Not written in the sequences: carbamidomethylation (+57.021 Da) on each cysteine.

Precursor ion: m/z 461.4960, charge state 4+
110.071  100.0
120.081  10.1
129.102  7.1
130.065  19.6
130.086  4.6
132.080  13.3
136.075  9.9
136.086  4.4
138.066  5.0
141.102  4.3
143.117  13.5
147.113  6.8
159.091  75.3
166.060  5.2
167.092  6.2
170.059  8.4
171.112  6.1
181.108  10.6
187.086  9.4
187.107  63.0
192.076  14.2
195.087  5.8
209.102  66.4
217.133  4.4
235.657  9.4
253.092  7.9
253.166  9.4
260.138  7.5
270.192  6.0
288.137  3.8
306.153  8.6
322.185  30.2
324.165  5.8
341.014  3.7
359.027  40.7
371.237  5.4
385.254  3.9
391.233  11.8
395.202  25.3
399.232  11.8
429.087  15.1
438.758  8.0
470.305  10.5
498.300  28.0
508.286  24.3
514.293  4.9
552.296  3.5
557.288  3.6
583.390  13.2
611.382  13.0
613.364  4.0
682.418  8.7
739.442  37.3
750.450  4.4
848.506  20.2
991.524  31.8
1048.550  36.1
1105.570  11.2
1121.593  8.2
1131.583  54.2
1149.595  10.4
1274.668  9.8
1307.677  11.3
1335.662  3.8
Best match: LREVLAGHDGTWIAHPA (prob. 0.99)
PTMs: none
Monoisotopic mass: 1841.9537 Da
Backbone bonds with an ion: 14 of 16
Precursor neutral mass: 1841.955 Da
Cleavage: one end was not made by the enzyme
Interpreted peaks: H immonium = 110.071; W immonium = 159.091; int. GH-CO = 167.092; int. AH-CO = 181.108; y2 = 187.107; int. GH = 195.087; int. AH = 209.102; int. HD = 253.092; b2-NH3 = 253.166; b2 = 270.192; y3-H2O = 306.153; int. IAH = 322.185; y3 = 324.165; a3 = 371.237; y4 = 395.202; b3 = 399.232; b8 2+ = 438.758; a4 = 470.305; b4 = 498.300; y5 = 508.286; a5 = 583.390; b5 = 611.382; b6 = 682.418; b7 = 739.442; b9 = 991.524; b10 = 1048.550; a11 = 1121.593; b11-H2O = 1131.583; b11 = 1149.595; a12 = 1307.677; b12 = 1335.662

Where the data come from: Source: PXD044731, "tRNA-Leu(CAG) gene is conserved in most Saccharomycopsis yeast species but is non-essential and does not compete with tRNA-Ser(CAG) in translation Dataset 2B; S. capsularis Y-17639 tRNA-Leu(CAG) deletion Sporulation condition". Organism of origin: Saccharomycopsis capsularis. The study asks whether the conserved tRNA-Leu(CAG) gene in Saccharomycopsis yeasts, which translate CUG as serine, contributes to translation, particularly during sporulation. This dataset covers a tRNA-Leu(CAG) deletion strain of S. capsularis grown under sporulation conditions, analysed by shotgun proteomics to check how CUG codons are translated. Experimental condition: strain: NRRL Y-17639; genotype: tRNA-Leu(CAG) deletion; material: cells; treatment: sporulation condition; medium: YM agar; time: 24 days at 25 °C. Proteins were cut into peptides with trypsin. Data acquired on Q Exactive. Fragment peaks have been charge-reduced to 1+ wherever their charge could be determined.